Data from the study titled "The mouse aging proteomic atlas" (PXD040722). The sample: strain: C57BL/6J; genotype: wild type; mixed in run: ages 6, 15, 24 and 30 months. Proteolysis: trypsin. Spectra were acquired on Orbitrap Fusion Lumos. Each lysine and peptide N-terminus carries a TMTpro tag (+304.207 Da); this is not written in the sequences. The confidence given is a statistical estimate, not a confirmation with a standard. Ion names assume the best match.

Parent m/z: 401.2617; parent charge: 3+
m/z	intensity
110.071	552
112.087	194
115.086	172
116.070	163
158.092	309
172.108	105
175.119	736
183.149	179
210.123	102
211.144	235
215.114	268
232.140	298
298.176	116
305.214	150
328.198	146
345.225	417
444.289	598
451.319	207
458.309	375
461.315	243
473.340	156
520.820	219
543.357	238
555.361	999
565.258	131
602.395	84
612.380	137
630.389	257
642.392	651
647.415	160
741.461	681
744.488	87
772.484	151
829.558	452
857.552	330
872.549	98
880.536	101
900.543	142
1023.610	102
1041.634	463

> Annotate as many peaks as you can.
175.119 = y1 +R, 232.140 = y2 +G, 345.225 = y3 +I, 458.309 = y4 +L, 555.361 = y5 +P, 642.392 = y6 +S, 741.461 = y7 +V, 461.315 = b1 +R, 647.415 = b3 +VS, 857.552 = b5 +PL, 158.092 = y1-NH3, 215.114 = y2-NH3, 328.198 = y3-NH3, 543.357 = b2-NH3, 630.389 = b3-NH3, 829.558 = a5, 183.149 = PL-CO internal, 211.144 = PL internal, 298.176 = SPL internal, 112.087 = imm(R-NH3), 305.214 = whole tag

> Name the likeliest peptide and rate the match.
{"RVSPLIGR": "very strong"}

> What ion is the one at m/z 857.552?
The ion at m/z 857.552 is b5, corresponding to the first 5 residues (RVSPL), charge 1+.

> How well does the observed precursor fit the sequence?
We calculate m/z 401.2615, so the error is +0.4 ppm.

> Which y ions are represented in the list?
y1, y2, y3, y4, y5, y6 and y7.

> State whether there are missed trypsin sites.
Uncut after R1; total 1.